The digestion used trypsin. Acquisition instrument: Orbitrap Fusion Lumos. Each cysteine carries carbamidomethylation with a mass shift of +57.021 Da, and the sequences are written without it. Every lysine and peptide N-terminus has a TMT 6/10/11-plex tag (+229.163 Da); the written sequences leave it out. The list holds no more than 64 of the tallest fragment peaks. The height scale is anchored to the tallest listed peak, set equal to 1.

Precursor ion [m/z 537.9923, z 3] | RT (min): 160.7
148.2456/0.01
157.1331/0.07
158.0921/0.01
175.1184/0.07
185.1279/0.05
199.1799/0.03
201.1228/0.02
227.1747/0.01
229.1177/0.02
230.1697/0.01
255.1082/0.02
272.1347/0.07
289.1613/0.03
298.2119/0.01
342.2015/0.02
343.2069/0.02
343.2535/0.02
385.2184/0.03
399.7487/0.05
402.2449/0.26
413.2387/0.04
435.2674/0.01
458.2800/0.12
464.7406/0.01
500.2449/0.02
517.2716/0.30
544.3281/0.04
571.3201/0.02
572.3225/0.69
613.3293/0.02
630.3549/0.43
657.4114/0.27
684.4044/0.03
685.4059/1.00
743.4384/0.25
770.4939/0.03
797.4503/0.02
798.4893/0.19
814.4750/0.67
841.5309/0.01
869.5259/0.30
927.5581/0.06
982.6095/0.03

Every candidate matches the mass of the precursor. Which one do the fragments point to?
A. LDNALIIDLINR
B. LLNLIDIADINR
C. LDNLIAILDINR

LDNLIAILDINR, candidate C.

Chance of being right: 99%
Ion assignments: 157.1331 = internal IA-28; 158.0921 = y1-17; 175.1184 = y1; 185.1279 = internal IA; 199.1799 = internal LI-28; 201.1228 = internal LD-28; 227.1747 = internal LI; 229.1177 = internal LD; 230.1697 = tag ion; 272.1347 = y2-17; 289.1613 = y2; 298.2119 = internal LIA; 342.2015 = internal ILD; 343.2535 = b1; 385.2184 = y3-17; 402.2449 = y3; 413.2387 = internal AILD; 458.2800 = b2; 500.2449 = y4-17; 517.2716 = y4; 544.3281 = a3; 572.3225 = b3; 613.3293 = y5-17; 630.3549 = y5; 657.4114 = a4; 685.4059 = b4; 743.4384 = y6; 770.4939 = a5; 797.4503 = y7-17; 798.4893 = b5; 814.4750 = y7; 841.5309 = a6; 869.5259 = b6; 927.5581 = y8; 982.6095 = b7